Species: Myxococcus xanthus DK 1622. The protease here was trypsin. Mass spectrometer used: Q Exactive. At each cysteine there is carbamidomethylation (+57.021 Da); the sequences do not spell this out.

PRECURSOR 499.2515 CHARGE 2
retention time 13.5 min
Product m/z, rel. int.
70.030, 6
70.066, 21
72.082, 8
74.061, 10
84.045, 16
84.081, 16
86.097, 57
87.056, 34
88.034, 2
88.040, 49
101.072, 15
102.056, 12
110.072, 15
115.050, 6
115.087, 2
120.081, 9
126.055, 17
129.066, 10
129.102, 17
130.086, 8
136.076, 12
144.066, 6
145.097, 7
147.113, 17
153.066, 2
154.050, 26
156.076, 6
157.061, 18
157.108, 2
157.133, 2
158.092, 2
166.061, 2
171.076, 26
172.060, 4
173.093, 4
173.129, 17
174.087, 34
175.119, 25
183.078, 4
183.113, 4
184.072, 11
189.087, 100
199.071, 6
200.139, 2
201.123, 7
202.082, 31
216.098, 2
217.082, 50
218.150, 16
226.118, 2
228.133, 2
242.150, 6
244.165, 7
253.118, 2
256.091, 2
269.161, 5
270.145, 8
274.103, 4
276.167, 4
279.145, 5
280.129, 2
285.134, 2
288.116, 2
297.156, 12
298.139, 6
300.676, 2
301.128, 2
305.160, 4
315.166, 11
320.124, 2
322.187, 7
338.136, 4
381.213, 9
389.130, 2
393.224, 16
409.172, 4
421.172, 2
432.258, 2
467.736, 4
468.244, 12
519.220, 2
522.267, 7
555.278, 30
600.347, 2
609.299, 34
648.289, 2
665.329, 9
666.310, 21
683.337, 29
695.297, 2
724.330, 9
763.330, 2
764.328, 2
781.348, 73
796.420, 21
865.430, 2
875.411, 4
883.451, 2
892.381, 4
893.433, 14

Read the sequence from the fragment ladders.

For the precursor at m/z 499.2515 in charge state 2+, the neutral mass is 996.488 Da.

y ions read from the C-terminal end; the starting point is water plus a proton (19.018):
y1 147.113: +128.095 = K
y2 218.150: +71.037 = A
y3 381.213: +163.063 = Y
y4 468.244: +87.031 = S
y5 555.278: +87.034 = S
y6 683.337: +128.059 = Q
y7 796.420: +113.083 = L/I
y8 883.451: +87.031 = S
Difference between MH+ and the last y ion: 114.04 = N

b ladder, starting at 1.007 for a proton, read from the N-terminus:
b2 202.082: +201.075 = a gap that could be N + S
b3 315.166: +113.084 = L/I

It matches NSLQSSYAK, which is 996.488 Da by calculation. The masses do not tell L from I, so that choice is not read from the ladders.

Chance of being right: 99%
Peak annotations:
- immonium Q-17, 84.045
- immonium K-17, 84.081
- immonium L/I, 86.097
- a1, 87.056
- immonium Q, 101.072
- y1-18, 129.102
- y1-17, 130.086
- immonium Y, 136.076
- y1, 147.113
- a2, 174.087
- b2-18, 184.072
- y2-18, 200.139
- y2-17, 201.123
- b2, 202.082
- y2, 218.150
- b3-18, 297.156
- b3-17, 298.139
- b3, 315.166
- internal SSY-18, 320.124
- internal SSY, 338.136
- y3, 381.213
- internal SSYA, 409.172
- y4, 468.244
- y5, 555.278
- y6-18, 665.329
- y6-17, 666.310
- y6, 683.337
- b7-17, 763.330
- y7, 796.420
- y8, 883.451
Looks chimeric with: SEGDSEAFR/2 at m/z 499.21, with y1 175.119, b2 217.082, b3 274.103, y2 322.187, b4 389.130, y3 393.224, y4 522.267, y5 609.299, y6 724.330, y7 781.348